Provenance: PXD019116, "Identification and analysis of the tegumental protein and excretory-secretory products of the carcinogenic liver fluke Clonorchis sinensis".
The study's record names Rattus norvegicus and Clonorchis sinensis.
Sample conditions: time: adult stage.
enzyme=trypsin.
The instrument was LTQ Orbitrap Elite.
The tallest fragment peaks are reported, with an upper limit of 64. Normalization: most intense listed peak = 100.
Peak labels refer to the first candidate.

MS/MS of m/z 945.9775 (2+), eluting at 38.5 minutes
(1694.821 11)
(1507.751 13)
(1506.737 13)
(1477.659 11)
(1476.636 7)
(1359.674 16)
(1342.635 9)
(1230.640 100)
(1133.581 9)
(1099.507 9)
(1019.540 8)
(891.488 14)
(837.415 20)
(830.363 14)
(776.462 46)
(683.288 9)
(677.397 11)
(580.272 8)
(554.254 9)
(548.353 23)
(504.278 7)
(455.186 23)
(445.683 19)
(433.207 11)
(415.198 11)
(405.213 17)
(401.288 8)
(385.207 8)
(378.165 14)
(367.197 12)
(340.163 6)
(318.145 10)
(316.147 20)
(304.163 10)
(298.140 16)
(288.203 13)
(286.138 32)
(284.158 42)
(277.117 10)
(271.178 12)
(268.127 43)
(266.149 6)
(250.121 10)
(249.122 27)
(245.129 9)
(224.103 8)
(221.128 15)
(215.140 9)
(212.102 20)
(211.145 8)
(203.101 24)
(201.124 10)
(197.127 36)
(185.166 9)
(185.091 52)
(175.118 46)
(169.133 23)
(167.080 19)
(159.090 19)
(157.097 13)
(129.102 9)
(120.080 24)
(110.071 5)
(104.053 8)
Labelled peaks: 175.118 y1 +R, 288.203 y2 +L, 401.288 y3 +I, 548.353 y4 +F, 677.397 y5 +E, 776.462 y6 +V, 891.488 y7 +D, 1019.540 y8 +Q, 1133.581 y9 +N, 1230.640 y10 +P, 1359.674 y11 +E, 1506.737 y12 +F, 1694.821 y14 +ST, 197.127 b2 +VP, 284.158 b3 +S, 385.207 b4 +T, 271.178 y2-NH3, 1342.635 y11-NH3, 266.149 b3-H2O, 367.197 b4-H2O, 169.133 a2, 157.097 int(PS-CO), 167.080 int(PS-H2O), 185.091 int(PS), 212.102 int(PN), 221.128 int(TF-CO), 249.122 int(TF), 268.127 int(PST-H2O), 277.117 int(FE), 286.138 int(PST), 378.165 int(TFE), 433.207 int(PSTF), 455.186 int(PNQD), 554.254 int(PNQDV), 120.080 Imm-F, 1507.751 y12 isotope
Proposed peptide: VPSTFEPNQDVEFILR
Confidence in the match: 0.99
Mods: none; Theoretical neutral mass: 1889.9523 Da; Error: -6.3 ppm; Explained intensity: 71%; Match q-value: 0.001; Peptide ends: one end was not made by the enzyme; Residues whose order the peaks leave open: V1-P2